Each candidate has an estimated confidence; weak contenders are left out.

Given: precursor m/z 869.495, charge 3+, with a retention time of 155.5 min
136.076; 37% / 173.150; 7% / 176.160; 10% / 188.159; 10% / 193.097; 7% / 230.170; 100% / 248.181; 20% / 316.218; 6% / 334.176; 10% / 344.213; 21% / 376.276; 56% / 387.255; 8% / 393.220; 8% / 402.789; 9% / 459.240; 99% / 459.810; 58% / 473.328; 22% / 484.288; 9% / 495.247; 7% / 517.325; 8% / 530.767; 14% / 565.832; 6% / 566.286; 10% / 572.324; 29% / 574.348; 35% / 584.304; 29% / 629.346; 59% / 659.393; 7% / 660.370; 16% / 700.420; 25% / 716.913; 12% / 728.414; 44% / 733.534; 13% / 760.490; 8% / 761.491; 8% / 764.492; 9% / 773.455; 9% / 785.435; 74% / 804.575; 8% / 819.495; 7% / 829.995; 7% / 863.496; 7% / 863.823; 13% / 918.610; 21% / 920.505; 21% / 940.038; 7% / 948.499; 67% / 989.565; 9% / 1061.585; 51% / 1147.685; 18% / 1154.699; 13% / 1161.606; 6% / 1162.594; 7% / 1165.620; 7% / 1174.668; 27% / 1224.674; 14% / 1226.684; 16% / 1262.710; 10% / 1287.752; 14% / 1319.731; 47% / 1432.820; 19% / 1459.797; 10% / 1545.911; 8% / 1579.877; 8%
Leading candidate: [+229.1629]-NDLGVGYLLIGDNDNAK[+229.1629]K[+229.1629] (very strong, 99%)
Molecular formula: C107[13C]12H195N26[15N]3O35; Theoretical neutral mass: 2605.4684 Da; Explained intensity: 80%; Observed mass: 2605.463 Da; Stretches of unproven order: none
Identified fragments: 136.08 (immonium Y), 230.17 (tag ion), 316.22 (a1), 334.18 (internal-GYL), 344.21 (b1), 376.28 (y1), 402.79 (y3²⁺), 459.24 (b2), 459.81 (y4²⁺), 517.33 (y5²⁺), 565.83 (y6-NH3²⁺), 572.32 (b3), 574.35 (y6²⁺), 629.35 (b4), 660.37 (y8²⁺), 700.42 (a5), 716.91 (y9²⁺), 728.41 (b5), 733.53 (y2), 773.46 (y10²⁺), 785.44 (b6), 804.58 (y3), 830.00 (y11²⁺), 863.50 (prec-H2O³⁺), 863.82 (prec-NH3³⁺), 918.61 (y4), 920.51 (a7), 940.04 (y13²⁺), 948.50 (b7), 989.57 (y14²⁺), 1061.59 (b8), 1147.69 (y6), 1174.67 (b9), 1262.71 (y7), 1287.75 (b10), 1319.73 (y8), 1432.82 (y9), 1459.80 (b12), 1545.91 (y10)

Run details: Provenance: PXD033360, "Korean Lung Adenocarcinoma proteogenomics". The biological material was derived from Homo sapiens. Sample details: material: lung tissue; clinical group: never-smoker lung adenocarcinoma without EGFR or ALK alteration; extract: tryptic peptides, high-pH reversed-phase fraction, global proteome; fraction: 4. Peptides were generated by digestion with trypsin. The instrument in this experiment was Q Exactive; ions were fragmented by HCD.